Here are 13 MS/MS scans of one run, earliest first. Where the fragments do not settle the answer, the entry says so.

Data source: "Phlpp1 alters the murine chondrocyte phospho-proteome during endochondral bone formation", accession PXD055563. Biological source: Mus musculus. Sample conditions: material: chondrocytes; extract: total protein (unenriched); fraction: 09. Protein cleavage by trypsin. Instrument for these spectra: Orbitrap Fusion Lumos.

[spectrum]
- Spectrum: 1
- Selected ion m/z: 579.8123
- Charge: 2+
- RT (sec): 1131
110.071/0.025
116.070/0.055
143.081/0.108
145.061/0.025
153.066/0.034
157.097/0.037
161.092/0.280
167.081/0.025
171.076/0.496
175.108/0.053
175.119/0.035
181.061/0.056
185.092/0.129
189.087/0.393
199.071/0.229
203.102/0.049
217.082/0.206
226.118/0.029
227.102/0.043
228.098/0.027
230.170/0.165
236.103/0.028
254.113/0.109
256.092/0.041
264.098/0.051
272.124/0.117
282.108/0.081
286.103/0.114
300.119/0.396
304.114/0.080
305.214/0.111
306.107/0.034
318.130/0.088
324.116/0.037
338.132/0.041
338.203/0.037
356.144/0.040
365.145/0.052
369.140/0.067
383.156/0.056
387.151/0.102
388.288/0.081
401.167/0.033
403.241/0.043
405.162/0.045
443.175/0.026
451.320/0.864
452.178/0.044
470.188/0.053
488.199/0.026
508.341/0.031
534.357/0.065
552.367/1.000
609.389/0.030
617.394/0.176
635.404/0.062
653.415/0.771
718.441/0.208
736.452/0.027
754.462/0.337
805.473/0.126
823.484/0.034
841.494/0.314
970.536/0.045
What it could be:
#1 TSESTTTK[TMTpro], very high, 99%
PTMs: a TMTpro tag on K8
Monoisotopic mass: 1157.6100 Da
Source protein: Erbin (Erbin, Q80TH2)
Residues: 535-542
Order not fixed by the main ion series: T1-S2
Explained peaks: 451.32: y1+, 552.37: y2+, 653.42: y3+, 754.46: y4+, 841.49: y5+, 970.54: y6+, 189.09: b2+, 318.13: b3+, 405.16: b4+, 534.36: y2-H2O+, 635.40: y3-H2O+, 736.45: y4-H2O+, 823.48: y5-H2O+, 171.08: b2-H2O+, 300.12: b3-H2O+, 387.15: b4-H2O+, 488.20: b5-H2O+, 161.09: a2+, 175.11: internal TT-CO, 185.09: internal TT-H2O, 199.07: internal SE-H2O, 203.10: internal TT, 217.08: internal SE, 286.10: internal SES-H2O, 304.11: internal SES, 305.21: cleaved tag

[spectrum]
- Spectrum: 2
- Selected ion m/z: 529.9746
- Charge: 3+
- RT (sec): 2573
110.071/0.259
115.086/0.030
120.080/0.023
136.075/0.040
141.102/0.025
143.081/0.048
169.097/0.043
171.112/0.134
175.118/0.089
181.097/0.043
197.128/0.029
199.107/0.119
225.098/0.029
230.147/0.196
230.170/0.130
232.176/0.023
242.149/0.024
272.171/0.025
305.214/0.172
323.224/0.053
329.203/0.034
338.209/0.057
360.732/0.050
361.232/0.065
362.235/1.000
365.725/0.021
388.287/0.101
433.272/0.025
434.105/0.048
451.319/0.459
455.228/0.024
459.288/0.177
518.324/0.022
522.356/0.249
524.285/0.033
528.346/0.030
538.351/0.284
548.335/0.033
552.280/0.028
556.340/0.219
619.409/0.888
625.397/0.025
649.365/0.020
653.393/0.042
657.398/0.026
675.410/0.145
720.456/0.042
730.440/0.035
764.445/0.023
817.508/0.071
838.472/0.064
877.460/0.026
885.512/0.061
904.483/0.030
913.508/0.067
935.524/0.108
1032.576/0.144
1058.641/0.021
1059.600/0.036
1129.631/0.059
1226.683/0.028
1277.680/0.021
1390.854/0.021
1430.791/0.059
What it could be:
#1 [TMTpro]-GPPPPYHSK[TMTpro], very high, 99%
PTMs: a TMTpro tag on the N-terminus and a TMTpro tag on K9
Monoisotopic mass: 1586.9066 Da
Source protein: B-cell CLL/lymphoma 9-like protein (Bcl9l, Q67FY2)
Residues: 556-564
Order not fixed by the main ion series: none
Explained peaks: 451.32: y1+, 538.35: y2+, 675.41: y3+, 338.21: y3++, 838.47: y4+, 935.52: y5+, 1032.58: y6+, 1129.63: y7+, 1226.68: y8+, 362.24: b1+, 459.29: b2+, 556.34: b3+, 653.39: b4+, 913.51: b6+, 657.40: y3-H2O+, 329.20: y3-H2O++, 528.35: a3+, 625.40: a4+, 885.51: a6+, 225.10: internal HS, 455.23: internal PPPY, 552.28: internal PPPPY, 110.07: imm. H, 136.08: imm. Y, 305.21: cleaved tag

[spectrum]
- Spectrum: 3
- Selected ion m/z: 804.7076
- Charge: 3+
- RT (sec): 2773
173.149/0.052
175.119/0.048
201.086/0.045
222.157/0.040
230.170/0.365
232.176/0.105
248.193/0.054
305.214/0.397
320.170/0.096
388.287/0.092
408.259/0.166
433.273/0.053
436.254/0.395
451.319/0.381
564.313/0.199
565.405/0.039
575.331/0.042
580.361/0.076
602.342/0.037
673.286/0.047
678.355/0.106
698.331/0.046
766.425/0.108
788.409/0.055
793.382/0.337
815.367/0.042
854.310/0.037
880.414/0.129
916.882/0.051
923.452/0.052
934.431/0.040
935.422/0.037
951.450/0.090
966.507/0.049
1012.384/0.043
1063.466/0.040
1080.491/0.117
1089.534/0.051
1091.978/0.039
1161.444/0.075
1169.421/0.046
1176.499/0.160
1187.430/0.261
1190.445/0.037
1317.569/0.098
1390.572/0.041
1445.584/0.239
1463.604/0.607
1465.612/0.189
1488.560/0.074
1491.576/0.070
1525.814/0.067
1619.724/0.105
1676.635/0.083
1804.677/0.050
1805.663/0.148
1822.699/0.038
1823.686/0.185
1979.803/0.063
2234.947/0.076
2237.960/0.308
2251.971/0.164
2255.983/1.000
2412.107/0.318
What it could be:
#1 [TMTpro]-MQNDSAENETAEGEEK[TMTpro] and a sodium ion in place of a proton (+21.982 Da), position not fixed by the fragments, high, 90%
Source protein: Caldesmon 1 (Cald1, E9QA15)
Residues: 137-152
Explained peaks: 451.32: y1+, 580.36: y2+, 766.43: y4+, 966.51: y6+, 1619.72: y12+, 436.25: b1+, 564.31: b2+, 678.36: b3+, 793.38: b4+, 880.41: b5+, 951.45: b6+, 1080.49: b7+, 934.43: b6-NH3+, 1063.47: b7-NH3+, 408.26: a1+, 923.45: a6+, 2412.11: parent+, 305.21: cleaved tag

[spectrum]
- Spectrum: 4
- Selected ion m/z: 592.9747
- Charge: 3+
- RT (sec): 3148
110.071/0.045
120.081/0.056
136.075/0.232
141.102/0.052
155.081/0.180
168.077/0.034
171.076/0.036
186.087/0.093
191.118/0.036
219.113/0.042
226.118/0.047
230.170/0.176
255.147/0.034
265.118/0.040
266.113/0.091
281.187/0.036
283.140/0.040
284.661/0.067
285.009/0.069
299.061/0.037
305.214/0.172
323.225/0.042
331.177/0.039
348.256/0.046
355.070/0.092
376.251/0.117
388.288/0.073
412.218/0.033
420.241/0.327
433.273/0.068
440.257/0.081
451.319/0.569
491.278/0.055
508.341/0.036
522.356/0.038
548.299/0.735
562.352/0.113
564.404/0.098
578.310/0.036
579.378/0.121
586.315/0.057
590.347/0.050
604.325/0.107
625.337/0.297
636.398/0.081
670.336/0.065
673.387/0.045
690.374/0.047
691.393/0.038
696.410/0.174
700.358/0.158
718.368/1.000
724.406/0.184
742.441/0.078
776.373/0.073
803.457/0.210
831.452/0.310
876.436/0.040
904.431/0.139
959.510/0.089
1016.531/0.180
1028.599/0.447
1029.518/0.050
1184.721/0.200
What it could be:
#1 [TMTpro]-DPSN[Deamidated]GQMYQK[TMTpro], low, 55%
#2 [TMTpro]-DPSNGQ[Deamidated]MYQK[TMTpro], very low, 25%
#3 other, very low, 20%
Explained peaks for the leading candidate: 451.32: y1+, 579.38: y2+, 742.44: y3+, 420.24: b1+, 604.33: b3+, 776.37: b5+, 904.43: b6+, 562.35: y2-NH3+, 670.34: y9-H2O++, 586.32: b3-H2O+, 876.44: a6+, 136.08: imm. Y, 305.21: cleaved tag

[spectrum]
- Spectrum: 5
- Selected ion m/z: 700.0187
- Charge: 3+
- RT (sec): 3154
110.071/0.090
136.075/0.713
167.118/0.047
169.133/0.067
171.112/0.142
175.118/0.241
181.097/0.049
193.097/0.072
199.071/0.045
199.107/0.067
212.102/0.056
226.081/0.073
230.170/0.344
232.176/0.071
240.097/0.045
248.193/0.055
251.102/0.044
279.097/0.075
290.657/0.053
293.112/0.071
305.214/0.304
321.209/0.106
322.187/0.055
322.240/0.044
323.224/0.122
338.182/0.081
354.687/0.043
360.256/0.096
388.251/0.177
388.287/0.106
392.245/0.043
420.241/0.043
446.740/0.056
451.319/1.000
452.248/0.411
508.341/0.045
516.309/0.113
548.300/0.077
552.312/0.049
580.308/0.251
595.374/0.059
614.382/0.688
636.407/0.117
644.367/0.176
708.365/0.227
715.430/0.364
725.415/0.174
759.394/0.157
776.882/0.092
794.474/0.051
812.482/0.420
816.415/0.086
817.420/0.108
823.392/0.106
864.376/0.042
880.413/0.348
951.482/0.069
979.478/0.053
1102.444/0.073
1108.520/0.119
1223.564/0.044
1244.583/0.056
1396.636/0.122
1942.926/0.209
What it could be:
#1 [TMTpro]-M[Oxidation]QQN[Deamidated]GYENPTYK[TMTpro], very high, 99%
PTMs: a TMTpro tag on the N-terminus, oxidation on M1, deamidation on N4 and a TMTpro tag on K12
Monoisotopic mass: 2097.0334 Da
Source protein: Amyloid-beta precursor protein (App, P12023)
Residues: 752-763
Order not fixed by the main ion series: Y6-N8
Explained peaks: 451.32: y1+, 614.38: y2+, 715.43: y3+, 812.48: y4+, 452.25: b1+, 580.31: b2+, 708.37: b3+, 823.39: b4+, 880.41: b5+, 794.47: y4-H2O+, 516.31: b2-CH4SO+, 644.37: b3-CH4SO+, 759.39: b4-CH4SO+, 816.42: b5-CH4SO+, 979.48: b6-CH4SO+, 1108.52: b7-CH4SO+, 552.31: a2+, 171.11: internal PT-CO, 181.10: internal PT-H2O, 199.11: internal PT, 212.10: internal NP, 293.11: internal YE, 136.08: imm. Y, 305.21: cleaved tag

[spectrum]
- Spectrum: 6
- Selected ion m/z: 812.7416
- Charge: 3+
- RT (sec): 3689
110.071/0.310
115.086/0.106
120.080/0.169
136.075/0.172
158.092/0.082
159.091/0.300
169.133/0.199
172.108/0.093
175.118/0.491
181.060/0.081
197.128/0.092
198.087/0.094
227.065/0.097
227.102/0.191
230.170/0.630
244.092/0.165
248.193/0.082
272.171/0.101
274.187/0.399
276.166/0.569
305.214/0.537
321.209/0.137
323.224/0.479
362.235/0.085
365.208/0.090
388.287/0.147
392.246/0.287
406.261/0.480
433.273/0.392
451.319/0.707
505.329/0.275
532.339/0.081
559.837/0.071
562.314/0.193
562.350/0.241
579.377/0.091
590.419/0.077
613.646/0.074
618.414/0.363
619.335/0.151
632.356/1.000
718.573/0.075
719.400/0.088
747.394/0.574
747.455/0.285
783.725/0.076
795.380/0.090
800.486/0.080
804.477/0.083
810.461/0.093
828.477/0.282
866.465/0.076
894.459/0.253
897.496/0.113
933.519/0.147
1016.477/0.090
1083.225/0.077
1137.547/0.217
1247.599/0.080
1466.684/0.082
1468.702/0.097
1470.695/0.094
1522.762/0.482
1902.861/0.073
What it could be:
#1 [TMTpro]-QEGQFQDQSWSSGSQK[TMTpro] at M+1, very high, 99%
PTMs: a TMTpro tag on the N-terminus and a TMTpro tag on K16
Monoisotopic mass: 2434.2010 Da
Source protein: Ubiquitin carboxyl-terminal hydrolase 36 (Usp36, B1AQJ2)
Residues: 851-866
Order not fixed by the main ion series: Q6-D7, Q8-W10, S12-S14
Explained peaks: 451.32: y1+, 579.38: y2+, 810.46: y5+, 897.50: y6+, 433.27: b1+, 562.31: b2+, 619.34: b3+, 747.39: b4+, 894.46: b5+, 1137.55: b7+, 562.35: y2-NH3+, 1247.60: b8-H2O+, 719.40: a4+, 866.47: a5+, 120.08: imm. F, 159.09: imm. W, 305.21: cleaved tag

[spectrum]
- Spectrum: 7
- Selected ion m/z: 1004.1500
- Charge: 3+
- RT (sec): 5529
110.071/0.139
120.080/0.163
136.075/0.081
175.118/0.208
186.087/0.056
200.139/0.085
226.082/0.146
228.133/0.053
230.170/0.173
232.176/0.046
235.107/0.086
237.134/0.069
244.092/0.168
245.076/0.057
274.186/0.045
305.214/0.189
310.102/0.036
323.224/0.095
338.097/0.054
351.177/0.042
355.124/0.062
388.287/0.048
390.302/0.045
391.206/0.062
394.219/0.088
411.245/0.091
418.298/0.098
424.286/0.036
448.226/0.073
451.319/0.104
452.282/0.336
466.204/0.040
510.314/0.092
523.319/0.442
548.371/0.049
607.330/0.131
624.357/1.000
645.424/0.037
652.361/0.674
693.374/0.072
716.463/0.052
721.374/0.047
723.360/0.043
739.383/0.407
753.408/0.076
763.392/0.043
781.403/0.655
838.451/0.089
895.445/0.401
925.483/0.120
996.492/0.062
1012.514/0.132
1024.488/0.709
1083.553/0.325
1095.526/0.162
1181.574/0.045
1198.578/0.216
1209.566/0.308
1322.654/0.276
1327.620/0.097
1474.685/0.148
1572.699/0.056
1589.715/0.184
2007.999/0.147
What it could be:
#1 [TMTpro]-FAEENEANLVDFEDASSVN[Deamidated]NVHVR, very high, 99%
PTMs: a TMTpro tag on the N-terminus and deamidation on N19
Monoisotopic mass: 3009.4277 Da
Source protein: CD109 antigen (Cd109, Q8R422)
Residues: 666-689
Order not fixed by the main ion series: none
Explained peaks: 175.12: y1+, 274.19: y2+, 411.25: y3+, 510.31: y4+, 624.36: y5+, 739.38: y6+, 838.45: y7+, 925.48: y8+, 1012.51: y9+, 1083.55: y10+, 1198.58: y11+, 1327.62: y12+, 1474.69: y13+, 1589.72: y14+, 452.28: b1+, 523.32: b2+, 652.36: b3+, 781.40: b4+, 895.45: b5+, 1024.49: b6+, 1095.53: b7+, 1209.57: b8+, 1322.65: b9+, 394.22: y3-NH3+, 607.33: y5-NH3+, 1572.70: y14-NH3+, 763.39: b4-H2O+, 424.29: a1+, 753.41: a4+, 996.49: a6+, 1181.57: a8+, 186.09: internal AN, 200.14: internal NL-CO, 226.08: internal EN-H2O, 228.13: internal NL, 237.13: internal VH, 244.09: internal EN, 245.08: internal ED, 351.18: internal NVH, 466.20: internal N[Deamidated]NVH, 110.07: imm. H, 120.08: imm. F, 305.21: cleaved tag

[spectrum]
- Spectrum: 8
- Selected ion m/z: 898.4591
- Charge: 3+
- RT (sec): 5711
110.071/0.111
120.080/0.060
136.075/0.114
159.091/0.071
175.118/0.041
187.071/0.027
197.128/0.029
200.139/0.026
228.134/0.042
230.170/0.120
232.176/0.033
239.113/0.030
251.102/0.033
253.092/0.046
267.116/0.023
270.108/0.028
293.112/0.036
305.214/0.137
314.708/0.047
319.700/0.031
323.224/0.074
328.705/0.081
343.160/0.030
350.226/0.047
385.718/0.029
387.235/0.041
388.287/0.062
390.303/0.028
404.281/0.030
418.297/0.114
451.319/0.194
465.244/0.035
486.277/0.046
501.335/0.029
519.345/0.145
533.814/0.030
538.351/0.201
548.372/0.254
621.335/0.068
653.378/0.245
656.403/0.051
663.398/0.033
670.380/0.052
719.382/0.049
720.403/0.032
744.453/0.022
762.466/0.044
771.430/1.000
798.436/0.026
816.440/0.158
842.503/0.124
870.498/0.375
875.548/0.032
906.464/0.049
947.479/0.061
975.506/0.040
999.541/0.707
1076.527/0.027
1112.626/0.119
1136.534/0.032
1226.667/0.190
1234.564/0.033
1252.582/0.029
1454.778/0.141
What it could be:
#1 [TMTpro]-LTHDVELNLDYEMYN[Deamidated]SK[TMTpro], very high, 99%
PTMs: a TMTpro tag on the N-terminus, deamidation on N15 and a TMTpro tag on K17
Monoisotopic mass: 2692.3551 Da
Source protein: Transferrin receptor protein 1 (Tfrc, Q62351)
Residues: 604-620
Order not fixed by the main ion series: none
Explained peaks: 451.32: y1+, 538.35: y2+, 653.38: y3+, 816.44: y4+, 947.48: y5+, 1076.53: y6+, 418.30: b1+, 519.35: b2+, 656.40: b3+, 328.71: b3++, 771.43: b4+, 870.50: b5+, 999.54: b6+, 1112.63: b7+, 1226.67: b8+, 670.38: b9++, 1454.78: b10+, 798.44: y4-H2O+, 501.34: b2-H2O+, 319.70: b3-H2O++, 719.38: b10-NH3++, 390.30: a1+, 842.50: a5+, 200.14: internal LN-CO, 228.13: internal LN, 239.11: internal TH, 253.09: internal HD, 293.11: internal YE, 343.16: internal NLD, 110.07: imm. H, 136.08: imm. Y, 305.21: cleaved tag

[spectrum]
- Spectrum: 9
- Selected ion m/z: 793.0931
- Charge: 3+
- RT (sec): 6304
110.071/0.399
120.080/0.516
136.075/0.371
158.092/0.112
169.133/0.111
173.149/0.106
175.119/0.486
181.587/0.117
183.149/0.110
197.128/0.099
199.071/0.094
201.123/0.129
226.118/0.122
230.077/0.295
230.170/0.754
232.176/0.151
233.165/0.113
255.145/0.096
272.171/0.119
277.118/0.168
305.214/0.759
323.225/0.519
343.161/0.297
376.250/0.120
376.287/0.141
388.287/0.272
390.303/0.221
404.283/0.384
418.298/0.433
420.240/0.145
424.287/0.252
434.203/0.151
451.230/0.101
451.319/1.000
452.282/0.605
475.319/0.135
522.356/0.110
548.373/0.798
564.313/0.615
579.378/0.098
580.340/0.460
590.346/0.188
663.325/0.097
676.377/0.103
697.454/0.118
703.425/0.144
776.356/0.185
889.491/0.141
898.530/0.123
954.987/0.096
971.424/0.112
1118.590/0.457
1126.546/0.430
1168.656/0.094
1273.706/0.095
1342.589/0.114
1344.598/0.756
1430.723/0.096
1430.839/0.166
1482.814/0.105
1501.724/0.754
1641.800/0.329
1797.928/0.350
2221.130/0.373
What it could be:
#1 [TMTpro]-FQPQSPDFLDITNPK[TMTpro] with a sodium ion in place of a proton (+21.982 Da); the site is not settled, low, 40%
#2 other, low, 60%
Explained peaks: 451.32: y1+, 548.37: y2+, 1273.71: y8+, 1797.93: y13+, 452.28: b1+, 580.34: b2+, 1501.72: b10+, 954.99: y14-NH3++, 424.29: a1+, 120.08: imm. F, 305.21: cleaved tag

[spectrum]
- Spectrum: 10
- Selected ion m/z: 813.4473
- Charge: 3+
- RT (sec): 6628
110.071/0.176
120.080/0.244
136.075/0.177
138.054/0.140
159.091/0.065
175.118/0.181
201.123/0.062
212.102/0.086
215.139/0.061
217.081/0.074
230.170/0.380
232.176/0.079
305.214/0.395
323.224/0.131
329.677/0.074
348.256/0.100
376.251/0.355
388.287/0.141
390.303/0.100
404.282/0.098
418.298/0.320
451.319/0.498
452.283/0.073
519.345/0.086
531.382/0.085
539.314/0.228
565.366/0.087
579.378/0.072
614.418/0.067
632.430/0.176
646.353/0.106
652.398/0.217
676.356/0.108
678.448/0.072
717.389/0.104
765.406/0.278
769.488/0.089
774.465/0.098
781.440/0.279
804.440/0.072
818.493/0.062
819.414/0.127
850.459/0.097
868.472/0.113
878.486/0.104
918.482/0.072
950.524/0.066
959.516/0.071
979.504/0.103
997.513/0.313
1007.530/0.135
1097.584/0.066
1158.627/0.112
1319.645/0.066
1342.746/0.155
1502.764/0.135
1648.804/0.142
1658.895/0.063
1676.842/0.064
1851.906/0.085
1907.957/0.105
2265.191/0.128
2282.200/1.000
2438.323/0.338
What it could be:
#1 [TMTpro]-AYLESEVAISEELVQK[TMTpro] with a sodium ion in place of a proton (+21.982 Da); the site is not settled, high, 90%
Source protein: Reticulon-4 (Rtn4, Q99P72)
Residues: 1045-1060
Explained peaks: 451.32: y1+, 579.38: y2+, 678.45: y3+, 1158.63: y7+, 1342.75: y9+, 376.25: b1+, 539.31: b2+, 652.40: b3+, 781.44: b4+, 868.47: b5+, 997.51: b6+, 850.46: b5-H2O+, 979.50: b6-H2O+, 348.26: a1+, 2438.32: parent+, 136.08: imm. Y, 305.21: cleaved tag

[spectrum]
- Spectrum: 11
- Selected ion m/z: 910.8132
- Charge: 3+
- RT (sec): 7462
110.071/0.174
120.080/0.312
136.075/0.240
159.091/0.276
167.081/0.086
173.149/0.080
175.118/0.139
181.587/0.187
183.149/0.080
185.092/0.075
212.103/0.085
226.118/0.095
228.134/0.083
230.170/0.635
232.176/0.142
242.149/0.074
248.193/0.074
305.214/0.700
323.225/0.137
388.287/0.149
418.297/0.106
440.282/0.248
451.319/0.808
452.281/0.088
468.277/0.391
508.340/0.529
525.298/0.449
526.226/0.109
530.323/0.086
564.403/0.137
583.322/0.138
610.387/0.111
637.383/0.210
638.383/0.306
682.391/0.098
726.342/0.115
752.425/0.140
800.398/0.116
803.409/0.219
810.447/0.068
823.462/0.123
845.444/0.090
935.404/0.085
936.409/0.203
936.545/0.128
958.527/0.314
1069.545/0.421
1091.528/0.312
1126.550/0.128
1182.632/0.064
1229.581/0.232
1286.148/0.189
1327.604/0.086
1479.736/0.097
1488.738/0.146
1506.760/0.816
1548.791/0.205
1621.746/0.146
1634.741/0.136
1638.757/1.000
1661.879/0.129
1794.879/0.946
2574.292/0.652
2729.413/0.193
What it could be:
#1 [TMTpro]-YGINTTDIFQTVDLWEGK[TMTpro], carrying a sodium ion in place of a proton (+21.982 Da) at an undetermined site, high, 90%
Source protein: Transgelin-2 (Tagln2, Q9WVA4)
Residues: 103-120
Explained peaks: 451.32: y1+, 508.34: y2+, 637.38: y3+, 823.46: y4+, 936.55: y5+, 1548.79: y10+, 1661.88: y11+, 468.28: b1+, 525.30: b2+, 638.38: b3+, 752.43: b4+, 1069.55: b7+, 1182.63: b8+, 1794.88: b13+, 440.28: a1+, 610.39: a3+, 120.08: imm. F, 136.08: imm. Y, 159.09: imm. W, 305.21: cleaved tag

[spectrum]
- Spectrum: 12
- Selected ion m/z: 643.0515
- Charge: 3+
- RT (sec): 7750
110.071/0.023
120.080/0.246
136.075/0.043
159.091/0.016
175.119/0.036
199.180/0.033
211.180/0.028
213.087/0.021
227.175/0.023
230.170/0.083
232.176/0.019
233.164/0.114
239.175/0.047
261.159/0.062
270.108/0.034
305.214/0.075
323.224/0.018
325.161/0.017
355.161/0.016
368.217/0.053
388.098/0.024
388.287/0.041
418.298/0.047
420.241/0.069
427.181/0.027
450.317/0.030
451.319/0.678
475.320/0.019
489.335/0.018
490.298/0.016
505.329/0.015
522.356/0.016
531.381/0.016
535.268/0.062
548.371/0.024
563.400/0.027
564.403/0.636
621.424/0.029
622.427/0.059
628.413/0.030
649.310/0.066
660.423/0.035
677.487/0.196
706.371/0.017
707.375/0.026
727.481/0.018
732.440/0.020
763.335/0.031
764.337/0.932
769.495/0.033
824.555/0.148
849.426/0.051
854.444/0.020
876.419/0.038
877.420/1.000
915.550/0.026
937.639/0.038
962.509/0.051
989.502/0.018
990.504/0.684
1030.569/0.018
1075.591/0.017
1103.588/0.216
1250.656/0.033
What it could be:
#1 [TMTpro]-DN[Deamidated]NDLLLFILK[TMTpro], high, 95%
PTMs: a TMTpro tag on the N-terminus, deamidation on N2 and a TMTpro tag on K11
Monoisotopic mass: 1926.1323 Da
Source protein: DNA replication licensing factor MCM2 (Mcm2, P97310)
Residues: 827-837
Order not fixed by the main ion series: none
Explained peaks: 451.32: y1+, 564.40: y2+, 677.49: y3+, 824.56: y4+, 937.64: y5+, 420.24: b1+, 535.27: b2+, 649.31: b3+, 764.34: b4+, 877.42: b5+, 990.50: b6+, 1103.59: b7+, 1250.66: b8+, 849.43: a5+, 962.51: a6+, 1075.59: a7+, 199.18: internal LL-CO, 227.18: internal LL, 233.16: internal LF-CO, 261.16: internal LF, 120.08: imm. F, 305.21: cleaved tag

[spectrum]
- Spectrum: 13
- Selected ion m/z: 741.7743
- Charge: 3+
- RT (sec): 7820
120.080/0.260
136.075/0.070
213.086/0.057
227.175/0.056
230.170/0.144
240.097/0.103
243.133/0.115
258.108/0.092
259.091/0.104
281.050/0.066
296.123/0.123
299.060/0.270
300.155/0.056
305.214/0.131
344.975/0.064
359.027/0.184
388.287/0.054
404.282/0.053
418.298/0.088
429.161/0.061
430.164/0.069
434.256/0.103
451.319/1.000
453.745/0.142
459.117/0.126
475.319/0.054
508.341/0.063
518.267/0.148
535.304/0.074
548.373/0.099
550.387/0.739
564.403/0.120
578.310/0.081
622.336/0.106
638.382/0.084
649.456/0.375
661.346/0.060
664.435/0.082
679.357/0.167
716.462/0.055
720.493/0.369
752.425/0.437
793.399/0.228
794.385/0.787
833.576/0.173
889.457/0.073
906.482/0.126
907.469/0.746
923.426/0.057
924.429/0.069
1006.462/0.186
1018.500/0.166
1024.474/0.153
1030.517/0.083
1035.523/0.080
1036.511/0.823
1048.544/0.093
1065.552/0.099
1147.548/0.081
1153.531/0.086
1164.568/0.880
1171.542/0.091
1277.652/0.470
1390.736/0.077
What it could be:
#1 [TMTpro]-ETSGN[Deamidated]LEQLLLAVVK[TMTpro], low, 60%
#2 [TMTpro]-ETSGNLEQ[Deamidated]LLLAVVK[TMTpro], low, 40%
Source protein: Annexin A5 (Anxa5, P48036)
Residues: 226-240
Explained peaks for the leading candidate: 451.32: y1+, 550.39: y2+, 649.46: y3+, 720.49: y4+, 833.58: y5+, 434.26: b1+, 535.30: b2+, 622.34: b3+, 679.36: b4+, 794.39: b5+, 907.47: b6+, 1036.51: b7+, 1164.57: b8+, 1277.65: b9+, 1390.74: b10+, 661.35: b4-H2O+, 889.46: b6-H2O+, 1018.50: b7-H2O+, 1147.55: b8-NH3+, 227.18: internal LL, 240.10: internal EQ-H2O, 243.13: internal LE, 258.11: internal EQ, 305.21: cleaved tag